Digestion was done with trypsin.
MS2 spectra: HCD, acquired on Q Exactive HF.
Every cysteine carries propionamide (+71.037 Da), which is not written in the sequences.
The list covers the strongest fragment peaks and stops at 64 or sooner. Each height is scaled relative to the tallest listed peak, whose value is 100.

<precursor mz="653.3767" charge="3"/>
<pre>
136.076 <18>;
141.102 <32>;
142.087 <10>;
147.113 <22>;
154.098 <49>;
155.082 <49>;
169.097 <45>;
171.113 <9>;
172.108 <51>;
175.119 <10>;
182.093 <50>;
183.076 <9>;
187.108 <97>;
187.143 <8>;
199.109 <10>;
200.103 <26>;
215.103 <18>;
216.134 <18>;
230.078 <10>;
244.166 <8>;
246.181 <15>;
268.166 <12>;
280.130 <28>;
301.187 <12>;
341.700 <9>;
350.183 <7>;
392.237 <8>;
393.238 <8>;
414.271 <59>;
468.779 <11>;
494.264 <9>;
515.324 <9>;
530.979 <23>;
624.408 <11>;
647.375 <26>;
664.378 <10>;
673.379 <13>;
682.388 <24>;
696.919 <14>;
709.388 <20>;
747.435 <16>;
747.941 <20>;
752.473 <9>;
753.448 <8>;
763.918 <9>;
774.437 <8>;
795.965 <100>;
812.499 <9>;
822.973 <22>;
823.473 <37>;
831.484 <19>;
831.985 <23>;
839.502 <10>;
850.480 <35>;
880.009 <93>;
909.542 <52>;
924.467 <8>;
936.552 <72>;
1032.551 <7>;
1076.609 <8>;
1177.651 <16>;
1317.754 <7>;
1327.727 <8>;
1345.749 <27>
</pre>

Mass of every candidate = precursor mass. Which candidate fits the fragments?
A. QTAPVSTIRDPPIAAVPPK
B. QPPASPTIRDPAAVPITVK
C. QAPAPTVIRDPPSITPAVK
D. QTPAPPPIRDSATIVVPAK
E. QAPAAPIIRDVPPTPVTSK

Candidate C, QAPAPTVIRDPPSITPAVK. The counts of b and y ions that match are 3 for A, 2 for B, 12 for C, 2 for D and 5 for E.

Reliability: 99%
Identified fragments:
795.965: y15++
880.009: y17++
414.271: y4
909.542: y9
172.108: a2
182.093: b2-H2O
169.097: internal AP
823.473: y16-NH3++ isotope
141.102: internal AP-CO
280.130: b3-NH3
647.375: y12++
200.103: b2
682.388: internal PTVIRD
831.985: y16++ isotope
147.113: y1
822.973: y16-NH3++
747.941: y14++ isotope
831.484: y16++
747.435: y14++
246.181: y2
696.919: y13++
268.166: internal PAV
199.109: internal PT
515.324: y5
763.918: b15-H2O++
171.113: internal AV
183.076: b2-NH3
1032.551: b10-NH3
350.183: b4-H2O